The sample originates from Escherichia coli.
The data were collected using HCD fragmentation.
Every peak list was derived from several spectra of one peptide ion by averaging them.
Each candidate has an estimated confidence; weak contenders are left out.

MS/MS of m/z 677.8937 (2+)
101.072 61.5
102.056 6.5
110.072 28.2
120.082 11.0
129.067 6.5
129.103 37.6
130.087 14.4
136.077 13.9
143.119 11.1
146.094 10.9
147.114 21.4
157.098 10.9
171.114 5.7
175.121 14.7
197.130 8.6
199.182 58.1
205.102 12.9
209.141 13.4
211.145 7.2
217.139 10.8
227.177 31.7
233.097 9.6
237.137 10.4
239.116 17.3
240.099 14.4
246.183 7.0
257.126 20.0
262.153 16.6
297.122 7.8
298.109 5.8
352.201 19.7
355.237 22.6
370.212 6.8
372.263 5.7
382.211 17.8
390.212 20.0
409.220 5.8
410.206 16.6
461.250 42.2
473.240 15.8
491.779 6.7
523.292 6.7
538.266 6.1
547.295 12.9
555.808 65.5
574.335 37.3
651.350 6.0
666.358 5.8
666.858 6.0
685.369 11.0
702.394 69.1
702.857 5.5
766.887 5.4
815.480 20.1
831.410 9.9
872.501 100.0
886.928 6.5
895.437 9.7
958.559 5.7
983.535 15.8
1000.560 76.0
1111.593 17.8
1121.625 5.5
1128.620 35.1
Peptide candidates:
1. ILQQGIQLAQSR (prob. 99%)
Mods: none
Molecular formula: C58H103N19O18
Theoretical neutral mass: 1353.7728 Da
Intensity explained: 63%
Cleavages seen: 10 of 11
Residues the ladder does not order: none
Fragment ions: [(872.501, "y(8)"), (1000.560, "y(9)"), (702.394, "y(6)"), (555.808, "y(10)-H2O^2"), (101.072, "Imm-Q"), (199.182, "a(2)"), (461.250, "y(4)"), (574.335, "y(5)"), (1128.620, "y(10)"), (227.177, "b(2)"), (355.237, "b(3)"), (815.480, "y(7)"), (257.126, "internal QQ"), (390.212, "y(3)"), (1111.593, "y(10)-NH3"), (262.153, "y(2)"), (983.535, "y(9)-NH3"), (175.121, "y(1)"), (143.119, "internal GI-CO"), (685.369, "y(6)-NH3"), (370.212, "internal LQQ"), (491.779, "y(9)-H2O^2"), (523.292, "b(5)-NH3"), (171.114, "internal GI")]